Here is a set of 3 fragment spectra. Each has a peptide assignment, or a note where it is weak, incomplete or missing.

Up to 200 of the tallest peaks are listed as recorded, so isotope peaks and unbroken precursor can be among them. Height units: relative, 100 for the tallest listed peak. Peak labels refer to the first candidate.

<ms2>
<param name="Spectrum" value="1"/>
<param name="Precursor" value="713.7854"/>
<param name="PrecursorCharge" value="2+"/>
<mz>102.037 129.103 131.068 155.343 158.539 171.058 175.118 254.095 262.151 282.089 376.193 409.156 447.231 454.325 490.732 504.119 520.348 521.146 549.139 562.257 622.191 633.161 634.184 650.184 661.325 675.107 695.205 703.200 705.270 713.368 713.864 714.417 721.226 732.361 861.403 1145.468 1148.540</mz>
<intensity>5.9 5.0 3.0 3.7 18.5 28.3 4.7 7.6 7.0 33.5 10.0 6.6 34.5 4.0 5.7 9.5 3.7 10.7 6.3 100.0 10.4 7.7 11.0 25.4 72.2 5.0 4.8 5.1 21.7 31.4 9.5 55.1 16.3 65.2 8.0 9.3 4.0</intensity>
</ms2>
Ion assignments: 171.058 [b2-H2O], 175.118 [y1], 661.325 [y5], 695.205 [b6], 705.270 [parent-NH3(2+)], 732.361 [y6]
Ranked matches:
- MGDEM[+15.9949]DAM[+15.9949]IPER, 0.60
- M[+15.9949]GDEMDAM[+15.9949]IPER, 0.30

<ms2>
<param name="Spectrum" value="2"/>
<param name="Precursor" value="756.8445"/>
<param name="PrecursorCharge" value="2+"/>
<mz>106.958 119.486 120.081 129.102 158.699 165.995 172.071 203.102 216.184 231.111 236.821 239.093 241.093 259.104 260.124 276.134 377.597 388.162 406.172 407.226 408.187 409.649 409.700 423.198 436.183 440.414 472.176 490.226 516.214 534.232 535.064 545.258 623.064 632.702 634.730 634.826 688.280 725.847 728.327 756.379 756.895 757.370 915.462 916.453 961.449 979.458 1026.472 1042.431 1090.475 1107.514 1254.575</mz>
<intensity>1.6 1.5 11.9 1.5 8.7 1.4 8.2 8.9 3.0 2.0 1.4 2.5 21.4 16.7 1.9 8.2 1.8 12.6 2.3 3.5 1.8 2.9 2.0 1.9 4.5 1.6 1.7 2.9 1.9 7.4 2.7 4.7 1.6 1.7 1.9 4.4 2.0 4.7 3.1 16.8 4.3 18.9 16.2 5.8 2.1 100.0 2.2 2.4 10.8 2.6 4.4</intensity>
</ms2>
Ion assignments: 120.081 [immonium F], 129.102 [y1-H2O], 172.071 [b2], 231.111 [a3], 241.093 [b3-H2O], 259.104 [b3], 276.134 [int(FQ)], 388.162 [b4-H2O], 406.172 [b4], 407.226 [y3], 490.226 [y8(2+)], 516.214 [b5-H2O], 534.232 [b5], 545.258 [y9-H2O(2+)], 915.462 [y8-CH4SO], 961.449 [y8-H2O], 979.458 [y8], 1090.475 [y9-NH3], 1107.514 [y9], 1254.575 [y10]
Ranked matches:
- NGSFQPTNEMM[+15.9949]LK, 0.75
- NGSFQPTNEM[+15.9949]MLK, 0.15

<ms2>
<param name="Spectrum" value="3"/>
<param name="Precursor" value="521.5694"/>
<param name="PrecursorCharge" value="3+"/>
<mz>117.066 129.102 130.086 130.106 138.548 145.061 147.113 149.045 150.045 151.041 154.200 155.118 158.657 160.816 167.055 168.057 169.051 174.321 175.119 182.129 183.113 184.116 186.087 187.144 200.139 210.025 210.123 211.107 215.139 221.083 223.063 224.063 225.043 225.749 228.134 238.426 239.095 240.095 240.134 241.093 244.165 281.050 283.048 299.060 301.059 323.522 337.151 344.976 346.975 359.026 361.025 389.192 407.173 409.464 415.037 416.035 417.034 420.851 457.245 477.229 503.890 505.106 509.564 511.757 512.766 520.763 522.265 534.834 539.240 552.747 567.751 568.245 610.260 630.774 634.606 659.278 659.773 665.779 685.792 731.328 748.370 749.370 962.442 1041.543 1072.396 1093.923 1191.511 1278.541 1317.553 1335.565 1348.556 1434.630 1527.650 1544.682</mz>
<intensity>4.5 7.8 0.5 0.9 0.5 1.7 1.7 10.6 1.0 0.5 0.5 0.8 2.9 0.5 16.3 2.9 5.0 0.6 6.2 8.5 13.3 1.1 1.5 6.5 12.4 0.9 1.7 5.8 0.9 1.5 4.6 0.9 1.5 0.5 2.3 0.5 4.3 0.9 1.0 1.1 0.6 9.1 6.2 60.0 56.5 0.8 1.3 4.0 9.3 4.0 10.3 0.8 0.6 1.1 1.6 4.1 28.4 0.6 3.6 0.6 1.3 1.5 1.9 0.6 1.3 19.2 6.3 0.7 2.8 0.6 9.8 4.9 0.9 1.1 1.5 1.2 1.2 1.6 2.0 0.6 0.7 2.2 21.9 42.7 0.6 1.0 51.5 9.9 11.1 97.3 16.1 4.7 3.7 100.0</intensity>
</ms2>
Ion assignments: 175.119 [y1], 200.139 [a2], 210.123 [b2-H2O], 211.107 [b2-NH3], 228.134 [b2], 539.240 [y9(2+)], 567.751 [y10(2+)], 630.774 [y12-H2O(2+)], 659.278 [y13-H2O(2+)], 659.773 [y13-NH3(2+)], 685.792 [b14-H2O(2+)], 962.442 [y8], 1191.511 [y11], 1278.541 [y12], 1317.553 [y13-H2O], 1335.565 [y13], 1434.630 [y14]
Ranked matches:
- QVGSGGDGERWGSDR, 0.99
Bond coverage: 8 of 14
Order taken from the database: G8-D14

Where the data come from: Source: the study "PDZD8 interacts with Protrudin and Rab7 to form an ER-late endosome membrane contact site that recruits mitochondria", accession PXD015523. Taxon: Homo sapiens. The proteins underwent trypsin digestion. Data acquired on Q Exactive Plus. These are deconvoluted peaks, so an ion of higher charge, the precursor included, can appear at its 1+ m/z.